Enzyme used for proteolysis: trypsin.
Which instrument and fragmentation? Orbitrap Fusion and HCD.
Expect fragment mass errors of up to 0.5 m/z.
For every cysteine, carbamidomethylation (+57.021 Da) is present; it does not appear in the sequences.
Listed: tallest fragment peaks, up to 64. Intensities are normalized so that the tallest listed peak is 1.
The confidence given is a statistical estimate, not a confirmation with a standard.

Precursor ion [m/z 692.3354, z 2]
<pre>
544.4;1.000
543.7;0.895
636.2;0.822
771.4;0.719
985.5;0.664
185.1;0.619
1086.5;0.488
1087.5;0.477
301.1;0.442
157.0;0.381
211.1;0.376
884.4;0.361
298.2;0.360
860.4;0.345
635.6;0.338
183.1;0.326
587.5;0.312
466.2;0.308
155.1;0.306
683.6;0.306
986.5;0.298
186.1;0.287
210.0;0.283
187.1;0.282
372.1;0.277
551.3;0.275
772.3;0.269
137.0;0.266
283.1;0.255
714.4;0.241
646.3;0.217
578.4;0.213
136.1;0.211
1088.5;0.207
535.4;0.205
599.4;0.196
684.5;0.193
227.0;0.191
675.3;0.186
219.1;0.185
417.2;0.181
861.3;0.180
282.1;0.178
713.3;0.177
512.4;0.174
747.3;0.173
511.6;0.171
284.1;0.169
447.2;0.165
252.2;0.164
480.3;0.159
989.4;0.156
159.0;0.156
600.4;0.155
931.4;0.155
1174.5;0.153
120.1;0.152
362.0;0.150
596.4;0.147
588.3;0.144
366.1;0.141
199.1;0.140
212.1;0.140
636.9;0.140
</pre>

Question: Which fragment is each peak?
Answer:
- y1, 155.1
- y2, 284.1
- y5, 599.4
- y6, 713.3
- y7, 860.4
- y8, 989.4
- y9, 1086.5
- y9(2+), 543.7
- y10(2+), 587.5
- y11(2+), 636.2
- b2, 211.1
- b3, 298.2
- y1-H2O, 137.0
- a2, 183.1
- parent-H2O(2+), 683.6
- immonium F, 120.1
- y7 M+1, 861.3

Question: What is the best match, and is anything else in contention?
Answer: IPSPEFNSNNEK[+8.0142] [secure]